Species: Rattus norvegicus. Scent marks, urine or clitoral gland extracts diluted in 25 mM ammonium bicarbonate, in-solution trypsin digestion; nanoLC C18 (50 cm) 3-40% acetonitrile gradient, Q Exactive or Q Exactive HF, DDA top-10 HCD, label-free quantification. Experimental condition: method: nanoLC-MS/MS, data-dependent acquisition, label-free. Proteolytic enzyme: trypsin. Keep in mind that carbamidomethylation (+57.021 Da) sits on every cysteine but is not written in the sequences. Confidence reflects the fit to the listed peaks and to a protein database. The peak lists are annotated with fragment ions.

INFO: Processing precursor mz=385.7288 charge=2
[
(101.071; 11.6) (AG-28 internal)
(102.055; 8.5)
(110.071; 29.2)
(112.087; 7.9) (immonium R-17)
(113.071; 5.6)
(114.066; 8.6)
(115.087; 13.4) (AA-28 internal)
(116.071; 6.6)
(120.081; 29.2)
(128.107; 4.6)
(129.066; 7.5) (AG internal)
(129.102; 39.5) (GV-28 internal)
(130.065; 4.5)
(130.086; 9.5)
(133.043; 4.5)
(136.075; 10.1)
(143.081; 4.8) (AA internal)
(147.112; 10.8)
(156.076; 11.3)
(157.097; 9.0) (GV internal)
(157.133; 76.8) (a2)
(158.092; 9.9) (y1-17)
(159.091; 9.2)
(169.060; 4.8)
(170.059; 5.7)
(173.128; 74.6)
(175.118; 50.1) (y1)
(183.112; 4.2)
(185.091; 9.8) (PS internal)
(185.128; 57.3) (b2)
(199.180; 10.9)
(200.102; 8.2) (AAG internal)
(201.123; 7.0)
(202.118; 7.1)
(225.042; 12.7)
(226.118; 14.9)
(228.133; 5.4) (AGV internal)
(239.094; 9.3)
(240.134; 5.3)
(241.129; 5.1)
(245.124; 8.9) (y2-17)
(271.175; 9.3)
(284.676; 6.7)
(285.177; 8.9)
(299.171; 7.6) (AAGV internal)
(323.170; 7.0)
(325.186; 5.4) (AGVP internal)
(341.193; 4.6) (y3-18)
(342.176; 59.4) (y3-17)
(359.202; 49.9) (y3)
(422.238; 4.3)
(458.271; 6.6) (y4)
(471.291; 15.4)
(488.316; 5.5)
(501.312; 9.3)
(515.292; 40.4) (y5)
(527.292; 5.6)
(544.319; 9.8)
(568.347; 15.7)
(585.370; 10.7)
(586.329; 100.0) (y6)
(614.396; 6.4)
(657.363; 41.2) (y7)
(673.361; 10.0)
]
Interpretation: LAAGVPSR
Estimated probability: 99%
Mass error: -2.1 ppm
Share of listed intensity explained: 59%
Backbone bonds with an ion: 6 of 7
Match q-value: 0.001